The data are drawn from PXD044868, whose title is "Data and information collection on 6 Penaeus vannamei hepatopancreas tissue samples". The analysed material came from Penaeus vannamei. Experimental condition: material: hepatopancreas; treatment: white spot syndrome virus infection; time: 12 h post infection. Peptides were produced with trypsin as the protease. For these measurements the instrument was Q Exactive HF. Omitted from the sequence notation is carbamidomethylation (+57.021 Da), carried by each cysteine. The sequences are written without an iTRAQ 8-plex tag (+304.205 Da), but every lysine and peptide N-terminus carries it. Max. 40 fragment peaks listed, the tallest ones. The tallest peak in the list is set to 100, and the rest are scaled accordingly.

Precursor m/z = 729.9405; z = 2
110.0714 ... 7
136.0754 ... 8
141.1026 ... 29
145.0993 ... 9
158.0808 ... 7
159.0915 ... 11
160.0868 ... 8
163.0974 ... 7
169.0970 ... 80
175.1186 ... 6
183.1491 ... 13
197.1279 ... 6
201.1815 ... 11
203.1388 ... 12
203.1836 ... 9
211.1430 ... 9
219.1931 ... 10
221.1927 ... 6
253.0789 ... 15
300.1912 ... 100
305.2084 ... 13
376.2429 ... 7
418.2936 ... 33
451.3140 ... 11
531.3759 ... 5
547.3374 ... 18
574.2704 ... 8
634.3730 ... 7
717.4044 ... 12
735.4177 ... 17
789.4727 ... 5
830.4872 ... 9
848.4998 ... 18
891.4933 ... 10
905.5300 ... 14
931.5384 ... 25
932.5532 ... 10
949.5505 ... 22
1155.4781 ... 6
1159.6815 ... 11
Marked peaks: 203.1388 (y2) | 300.1912 (y3) | 418.2936 (b1) | 547.3374 (b2) | 634.3730 (b3) | 735.4177 (b4) | 848.4998 (b5) | 949.5505 (b6) | 1159.6815 (b8) | 717.4044 (b4-H2O) | 830.4872 (b5-H2O) | 931.5384 (b6-H2O) | 141.1026 (internal-PA-CO) | 169.0970 (internal-PA) | 183.1491 (internal-PL-CO) | 211.1430 (internal-PL)
First choice: IESTLTPLPAL (0.99)
Formula: C60[13C]7H115N14[15N]O20
Theoretical neutral mass: 1457.8648 Da
Mass error: +1.1 ppm
Intensity explained: 66%
Bond coverage: 8 of 10
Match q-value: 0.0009
Specificity: one end was not made by the enzyme